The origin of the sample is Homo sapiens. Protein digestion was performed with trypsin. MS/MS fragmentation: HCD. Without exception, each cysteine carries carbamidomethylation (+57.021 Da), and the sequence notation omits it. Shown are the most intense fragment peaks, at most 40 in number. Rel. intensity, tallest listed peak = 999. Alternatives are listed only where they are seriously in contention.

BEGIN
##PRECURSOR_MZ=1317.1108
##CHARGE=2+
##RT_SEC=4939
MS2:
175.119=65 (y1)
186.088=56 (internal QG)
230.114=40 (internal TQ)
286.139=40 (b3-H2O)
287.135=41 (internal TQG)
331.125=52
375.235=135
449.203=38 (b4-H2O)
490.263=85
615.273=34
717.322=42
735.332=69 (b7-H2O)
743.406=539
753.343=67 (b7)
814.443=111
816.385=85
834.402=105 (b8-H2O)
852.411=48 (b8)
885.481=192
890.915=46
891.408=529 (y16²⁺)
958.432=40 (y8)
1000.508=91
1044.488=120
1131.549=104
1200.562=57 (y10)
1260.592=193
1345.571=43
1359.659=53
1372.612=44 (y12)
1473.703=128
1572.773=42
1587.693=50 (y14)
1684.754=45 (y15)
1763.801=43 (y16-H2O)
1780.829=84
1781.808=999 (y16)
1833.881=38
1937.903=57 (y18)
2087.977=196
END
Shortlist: {"TTTYTQGVPPSQGDLEYQ[+0.9840]MSTTAR": 0.90}
Chemical formula: C111H173N29O43S
Mass error: +4.1 ppm
Matched intensity: 50%
Bond coverage: 9 of 23
Protein match: Junction plakoglobin (JUP, P14923)
Location: 58-81
Organism: Homo sapiens
Order taken from the database: T1-Q6, S11-Q12, G13-D14, L15-E16, Y17-A23